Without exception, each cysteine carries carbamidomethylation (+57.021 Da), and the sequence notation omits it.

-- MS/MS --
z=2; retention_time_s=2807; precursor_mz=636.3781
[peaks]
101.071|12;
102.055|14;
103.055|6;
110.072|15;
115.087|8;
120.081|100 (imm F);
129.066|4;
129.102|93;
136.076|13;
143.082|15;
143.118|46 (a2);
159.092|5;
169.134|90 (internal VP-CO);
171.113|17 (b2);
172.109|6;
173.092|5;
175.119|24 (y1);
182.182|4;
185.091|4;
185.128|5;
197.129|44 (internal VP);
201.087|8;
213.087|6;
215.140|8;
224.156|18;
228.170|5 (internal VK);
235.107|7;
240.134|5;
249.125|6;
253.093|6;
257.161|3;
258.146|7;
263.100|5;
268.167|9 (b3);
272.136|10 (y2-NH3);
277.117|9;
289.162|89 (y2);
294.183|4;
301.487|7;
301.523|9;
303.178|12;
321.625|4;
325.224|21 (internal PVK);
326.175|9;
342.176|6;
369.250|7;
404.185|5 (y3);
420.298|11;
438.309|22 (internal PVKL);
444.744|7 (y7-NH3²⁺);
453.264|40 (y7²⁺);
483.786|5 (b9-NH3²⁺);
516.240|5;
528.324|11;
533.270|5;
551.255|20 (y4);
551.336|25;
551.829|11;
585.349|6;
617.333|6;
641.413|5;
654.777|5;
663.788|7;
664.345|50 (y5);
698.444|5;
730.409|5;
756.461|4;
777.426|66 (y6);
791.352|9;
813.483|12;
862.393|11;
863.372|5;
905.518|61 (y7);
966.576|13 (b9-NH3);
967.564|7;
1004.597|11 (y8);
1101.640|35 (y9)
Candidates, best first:
1. AVPVKLLFDNR 0.99
Elemental formula: C59H98N16O15 | Precursor mass error: +1.5 ppm | Intensity explained: 61% | Cleavages seen: 9 of 10 | Taxon: Streptomyces peucetius | Precursor neutral mass: 1270.742 Da | Order not shown by the fragments: A1-V2

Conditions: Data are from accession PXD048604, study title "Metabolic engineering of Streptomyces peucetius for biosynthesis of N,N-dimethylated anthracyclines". The material is from Streptomyces peucetius subsp. caesius. Peptides were generated by digestion with trypsin. Instrument: Q Exactive HF (fragmentation by HCD).